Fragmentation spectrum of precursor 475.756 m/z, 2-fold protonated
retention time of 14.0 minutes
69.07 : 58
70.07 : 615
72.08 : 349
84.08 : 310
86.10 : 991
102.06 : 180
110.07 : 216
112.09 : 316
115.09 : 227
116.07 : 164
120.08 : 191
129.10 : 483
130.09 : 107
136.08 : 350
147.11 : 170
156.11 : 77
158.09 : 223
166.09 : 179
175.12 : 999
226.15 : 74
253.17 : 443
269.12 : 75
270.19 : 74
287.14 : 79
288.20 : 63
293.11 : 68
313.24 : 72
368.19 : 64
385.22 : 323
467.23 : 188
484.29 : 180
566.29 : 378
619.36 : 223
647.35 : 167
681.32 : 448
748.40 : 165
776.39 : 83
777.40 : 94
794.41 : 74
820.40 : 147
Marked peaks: 175.12 y_1 +R; 467.23 y_3 +YE; 566.29 y_4 +V; 681.32 y_5 +D; 270.19 b_2 +IR; 385.22 b_3 +D; 484.29 b_4 +V; 647.35 b_5 +Y; 776.39 b_6 +E; 158.09 y_1-NH3; 287.14 y_2-NH3; 820.40 y_6-NH3; 253.17 b_2-NH3; 368.19 b_3-NH3; 619.36 a_5; 748.40 a_6; 293.11 int(YE); 72.08 V immonium; 86.10 L/I immonium; 102.06 E immonium; 112.09 R-NH3 immonium; 136.08 Y immonium
Possible peptides: {"IRDVYER": 0.99}
Mods: none; Chemical formula: C41H67N13O13; Share of listed intensity explained: 66%; Bond coverage: 5 of 6; Neutral mass: 949.497 Da

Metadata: This one is from Hyphomicrobium sp. MC8b. The peptides result from digestion with trypsin. Spectra were acquired on Q Exactive HF.